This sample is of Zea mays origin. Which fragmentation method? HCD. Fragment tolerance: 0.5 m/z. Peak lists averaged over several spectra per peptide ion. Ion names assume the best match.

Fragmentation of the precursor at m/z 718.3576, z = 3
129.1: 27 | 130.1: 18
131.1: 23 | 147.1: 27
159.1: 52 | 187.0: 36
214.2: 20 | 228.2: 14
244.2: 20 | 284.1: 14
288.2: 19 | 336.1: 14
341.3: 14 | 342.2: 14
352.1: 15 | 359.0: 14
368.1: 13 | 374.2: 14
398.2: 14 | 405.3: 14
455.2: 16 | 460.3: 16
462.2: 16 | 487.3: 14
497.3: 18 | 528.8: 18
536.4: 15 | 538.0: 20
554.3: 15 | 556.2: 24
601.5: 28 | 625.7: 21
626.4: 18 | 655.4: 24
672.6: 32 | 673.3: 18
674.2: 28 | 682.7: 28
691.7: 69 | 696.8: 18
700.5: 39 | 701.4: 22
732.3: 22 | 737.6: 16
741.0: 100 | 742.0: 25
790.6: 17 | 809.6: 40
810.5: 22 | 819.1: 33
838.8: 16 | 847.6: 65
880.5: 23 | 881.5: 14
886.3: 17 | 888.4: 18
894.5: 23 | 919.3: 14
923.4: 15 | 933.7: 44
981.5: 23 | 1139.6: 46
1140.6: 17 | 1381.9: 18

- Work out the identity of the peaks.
  m/z 147.1: y1 +K
m/z 374.2: y3 +QV
m/z 487.3: y4 +L
m/z 244.2: y4++
m/z 601.5: y6 +GG
m/z 672.6: y7 +A
m/z 809.6: y8 +H
m/z 405.3: y8++
m/z 880.5: y9 +A
m/z 981.5: y10 +T
m/z 1139.6: y12 +GT
m/z 1381.9: y14 +NQ
m/z 691.7: y14++
m/z 741.0: y15++ +V
m/z 790.6: y16++ +V
m/z 819.1: y17++ +G
m/z 847.6: y18++ +G
m/z 933.7: y20++ +GD
m/z 159.1: b2 +TG
m/z 288.2: b3 +E
m/z 460.3: b5 +GD
m/z 886.3: b10
m/z 536.4: b12++ +QG
m/z 129.1: y1-H2O
m/z 228.2: y2-H2O
m/z 655.4: y7-NH3
m/z 556.2: b7-H2O
m/z 131.1: a2
m/z 810.5: y8 13C
m/z 881.5: y9 13C
m/z 1140.6: y12 13C

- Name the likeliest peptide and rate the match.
  1) TGEGDGGVVNQGTTAHAGGLQVK: confident

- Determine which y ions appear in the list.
  y1, y3, y4, y6, y7, y8, y9, y10, y12, y14, y15, y16, y17, y18 and y20.

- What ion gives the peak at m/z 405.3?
  m/z 405.3, ion y8++, the last 8 residues (HAGGLQVK), charge 2+.

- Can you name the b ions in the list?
  b2, b3, b5, b10 and b12.

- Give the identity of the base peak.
  m/z 741.0 = y15++; the last 15 residues (VNQGTTAHAGGLQVK), charge 2+.